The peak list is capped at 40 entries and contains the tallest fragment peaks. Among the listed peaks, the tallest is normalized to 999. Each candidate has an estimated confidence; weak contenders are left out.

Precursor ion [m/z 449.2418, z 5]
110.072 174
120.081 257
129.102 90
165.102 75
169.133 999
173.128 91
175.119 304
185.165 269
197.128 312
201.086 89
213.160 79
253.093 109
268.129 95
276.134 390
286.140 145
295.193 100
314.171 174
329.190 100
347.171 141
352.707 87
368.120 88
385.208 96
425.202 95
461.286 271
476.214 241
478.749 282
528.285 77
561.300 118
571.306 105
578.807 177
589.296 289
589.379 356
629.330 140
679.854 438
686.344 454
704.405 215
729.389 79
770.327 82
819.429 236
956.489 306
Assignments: y(1) at 175.119, y(4) at 461.286, y(5) at 589.379, y(5)++ at 295.193, y(5)+++ at 197.128, y(6) at 704.405, y(6)++ at 352.707, y(7) at 819.429, y(8) at 956.489, y(8)++ at 478.749, y(9)++ at 528.285, y(10)++ at 578.807, y(11)++ at 629.330, y(12)++ at 679.854, y(13)++ at 729.389, b(2) at 276.134, b(3) at 347.171, b(4) at 476.214, b(5) at 589.296, precursor++++ at 561.300, internal IV-CO at 185.165, internal AE at 201.086, internal IV at 213.160, internal HD at 253.093, internal AEI at 314.171, internal HDD at 368.120, Imm-H at 110.072, Imm-F at 120.081
Rank 1: FQAEIVPVTTTVHDDKGTKR
Assignment confidence: 99%
Modified residues: none
Monoisotopic mass: 2241.1753 Da
Precursor error: -1.2 ppm
Explained intensity: 70%
Cleavages seen: 15 of 19
From protein: 3-ketoacyl-CoA thiolase, peroxisomal (ACAA1, P09110)
Species: Homo sapiens
Order taken from the database: F1-Q2, V6-P7, G17-K19

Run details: This one is from Homo sapiens. Acquired with HCD fragmentation.